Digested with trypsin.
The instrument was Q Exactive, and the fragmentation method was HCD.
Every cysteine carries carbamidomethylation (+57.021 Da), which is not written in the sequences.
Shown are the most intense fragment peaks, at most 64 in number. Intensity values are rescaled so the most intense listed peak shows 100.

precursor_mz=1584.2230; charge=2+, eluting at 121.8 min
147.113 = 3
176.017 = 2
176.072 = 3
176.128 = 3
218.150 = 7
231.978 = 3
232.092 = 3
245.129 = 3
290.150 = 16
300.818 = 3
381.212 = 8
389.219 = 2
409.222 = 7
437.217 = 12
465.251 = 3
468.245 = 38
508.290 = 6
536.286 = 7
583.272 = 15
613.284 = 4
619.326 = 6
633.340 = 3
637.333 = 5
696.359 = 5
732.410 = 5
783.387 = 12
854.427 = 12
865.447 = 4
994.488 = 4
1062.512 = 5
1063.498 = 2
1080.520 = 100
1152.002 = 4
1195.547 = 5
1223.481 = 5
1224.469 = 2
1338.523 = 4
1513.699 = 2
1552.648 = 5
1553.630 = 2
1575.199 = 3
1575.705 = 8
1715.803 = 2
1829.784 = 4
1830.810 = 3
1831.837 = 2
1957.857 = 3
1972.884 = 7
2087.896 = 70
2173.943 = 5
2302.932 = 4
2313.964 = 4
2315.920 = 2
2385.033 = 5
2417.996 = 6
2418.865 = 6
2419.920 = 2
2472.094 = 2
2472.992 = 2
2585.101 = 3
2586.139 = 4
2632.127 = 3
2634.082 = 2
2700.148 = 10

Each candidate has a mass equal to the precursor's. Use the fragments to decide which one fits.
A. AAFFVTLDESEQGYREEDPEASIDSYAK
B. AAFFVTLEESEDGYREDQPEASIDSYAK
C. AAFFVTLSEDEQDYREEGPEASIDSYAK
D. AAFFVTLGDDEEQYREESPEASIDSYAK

A, namely AAFFVTLDESEQGYREEDPEASIDSYAK. Matching the b and y ions to the spectrum gives 26 for A, 20 for B, 21 for C and 19 for D.

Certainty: confident
Peak assignments:
* 147.113 = y1
* 218.150 = y2
* 290.150 = b3
* 381.212 = y3
* 409.222 = a4
* 437.217 = b4
* 465.251 = AFFV internal
* 468.245 = y4
* 508.290 = a5
* 536.286 = b5
* 583.272 = y5
* 613.284 = PEASID internal
* 619.326 = b6-H2O
* 637.333 = b6
* 696.359 = y6
* 732.410 = b7-H2O
* 783.387 = y7
* 854.427 = y8
* 865.447 = b8
* 994.488 = b9
* 1062.512 = y10-H2O
* 1063.498 = b10-H2O
* 1080.520 = y10
* 1152.002 = y20 2+
* 1195.547 = y11
* 1575.199 = precursor-H2O 2+
* 1575.705 = precursor-NH3 2+
* 1957.857 = y17
* 1972.884 = b17
* 2087.896 = b18
* 2173.943 = y19
* 2385.033 = b21
* 2417.996 = y21
* 2472.094 = b22
* 2632.127 = y23
* 2700.148 = b24